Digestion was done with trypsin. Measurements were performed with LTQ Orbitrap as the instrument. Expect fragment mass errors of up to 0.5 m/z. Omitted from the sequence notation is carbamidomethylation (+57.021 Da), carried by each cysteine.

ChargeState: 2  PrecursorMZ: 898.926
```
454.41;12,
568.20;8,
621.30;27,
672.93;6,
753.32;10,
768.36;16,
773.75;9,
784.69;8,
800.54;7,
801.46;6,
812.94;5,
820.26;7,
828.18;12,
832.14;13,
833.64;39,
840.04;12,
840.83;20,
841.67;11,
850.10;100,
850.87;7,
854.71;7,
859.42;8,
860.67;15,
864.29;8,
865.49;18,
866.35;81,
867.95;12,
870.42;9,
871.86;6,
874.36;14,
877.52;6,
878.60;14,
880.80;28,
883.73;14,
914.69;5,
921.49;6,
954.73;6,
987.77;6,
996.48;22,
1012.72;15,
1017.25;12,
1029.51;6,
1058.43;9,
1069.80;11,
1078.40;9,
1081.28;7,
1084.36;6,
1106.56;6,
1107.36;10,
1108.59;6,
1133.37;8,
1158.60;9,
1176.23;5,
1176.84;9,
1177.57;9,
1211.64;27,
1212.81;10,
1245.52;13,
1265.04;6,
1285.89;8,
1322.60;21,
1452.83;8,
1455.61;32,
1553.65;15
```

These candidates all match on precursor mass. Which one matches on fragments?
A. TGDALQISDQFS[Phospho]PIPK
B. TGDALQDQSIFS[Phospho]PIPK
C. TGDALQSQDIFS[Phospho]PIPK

Option C.

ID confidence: confident
Peaks accounted for:
y4 454.41
y5 +S[Phospho] 621.30
y6 +F 768.36
y8 +DI 996.48
y10 +SQ 1211.64
y12 +LQ 1452.83
b10 1029.51
b14 1553.65
y9-H2O 1106.56
y11-NH3 1322.60
y13-H2O^2 753.32
b6-H2O 568.20
b11-H2O 1158.60
b12-H3PO4 1245.52
b14-H3PO4 1455.61
precursor-H3PO4^2 850.10
y10 13C 1212.81